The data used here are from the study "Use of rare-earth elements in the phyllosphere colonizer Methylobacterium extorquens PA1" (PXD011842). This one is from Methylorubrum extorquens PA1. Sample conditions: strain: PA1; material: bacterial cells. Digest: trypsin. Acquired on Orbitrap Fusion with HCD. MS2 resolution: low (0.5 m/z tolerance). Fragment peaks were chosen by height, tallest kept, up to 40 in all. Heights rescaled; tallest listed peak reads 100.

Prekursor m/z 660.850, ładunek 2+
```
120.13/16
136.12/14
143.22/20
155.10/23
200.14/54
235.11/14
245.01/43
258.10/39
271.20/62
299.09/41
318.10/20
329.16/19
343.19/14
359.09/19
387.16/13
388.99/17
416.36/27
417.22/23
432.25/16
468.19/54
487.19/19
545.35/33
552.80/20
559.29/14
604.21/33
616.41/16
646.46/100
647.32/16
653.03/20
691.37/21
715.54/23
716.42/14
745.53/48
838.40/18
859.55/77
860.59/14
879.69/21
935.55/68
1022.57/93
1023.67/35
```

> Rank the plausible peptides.
AGAVYNVTEGALR
Confidence: very high, 99%

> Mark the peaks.
imm. Y = 136.12 | b3 = 200.14 | a4 or y2-NH3 = 271.20 | b4 = 299.09 | y4 = 416.36 | y5 = 545.35 | b6-NH3 = 559.29 | y12-H2O++ = 616.41 | y6 = 646.46 | y6 isotope = 647.32 | y7 = 745.53 | y8 = 859.55 | y8 isotope = 860.59 | y9 = 1022.57 | y9 isotope = 1023.67

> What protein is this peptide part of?
Nitrogen fixation protein FixK (BK022_24180, A0A1S1P4A7), residues 72 to 84; the same sequence is also encoded elsewhere (other genes: 1).

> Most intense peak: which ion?
The peak at m/z 646.46 comes from y6, that is, the last 6 residues (TEGALR), charge 1+.

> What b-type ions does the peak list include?
b3 and b4.